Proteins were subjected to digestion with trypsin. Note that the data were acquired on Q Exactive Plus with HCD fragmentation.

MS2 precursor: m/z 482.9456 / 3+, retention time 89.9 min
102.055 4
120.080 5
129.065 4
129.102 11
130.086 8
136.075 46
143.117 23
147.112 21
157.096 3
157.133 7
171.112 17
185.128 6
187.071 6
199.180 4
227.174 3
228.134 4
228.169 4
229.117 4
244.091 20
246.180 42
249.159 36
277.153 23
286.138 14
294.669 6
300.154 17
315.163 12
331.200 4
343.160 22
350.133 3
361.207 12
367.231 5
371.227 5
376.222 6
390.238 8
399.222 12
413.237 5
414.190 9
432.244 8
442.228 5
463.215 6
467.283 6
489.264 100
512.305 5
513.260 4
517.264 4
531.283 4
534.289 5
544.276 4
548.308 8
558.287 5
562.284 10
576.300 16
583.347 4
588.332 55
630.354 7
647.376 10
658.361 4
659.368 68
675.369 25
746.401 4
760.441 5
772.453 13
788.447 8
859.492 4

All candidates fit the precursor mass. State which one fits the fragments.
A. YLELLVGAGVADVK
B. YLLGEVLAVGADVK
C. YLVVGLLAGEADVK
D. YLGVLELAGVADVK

B, that is, YLLGEVLAVGADVK. b and y ion matches: 10 for A, 15 for B, 6 for C and 12 for D.

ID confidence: 99%
Interpreted peaks:
  102.055 E immonium
  129.065 GA internal
  129.102 y1-18
  130.086 y1-17
  136.075 Y immonium
  143.117 LG-28 internal
  147.112 y1
  157.096 VG internal
  157.133 LA-28 internal
  171.112 LG internal
  185.128 LA internal
  187.071 GE internal
  199.180 LL-28 internal
  227.174 LL internal
  228.134 AVG internal
  228.169 y2-18
  229.117 EV internal
  244.091 GAD internal
  246.180 y2
  249.159 a2
  277.153 b2
  286.138 GEV internal
  294.669 y6^2
  300.154 LGE internal
  343.160 VGAD internal
  361.207 y3
  390.238 b3
  399.222 LGEV internal
  413.237 LLGE internal
  432.244 y4
  489.264 y5
  548.308 a5
  558.287 b5-18
  576.300 b5
  588.332 y6
  647.376 a6
  659.368 y7
  675.369 b6
  772.453 y8
  788.447 b7
  859.492 b8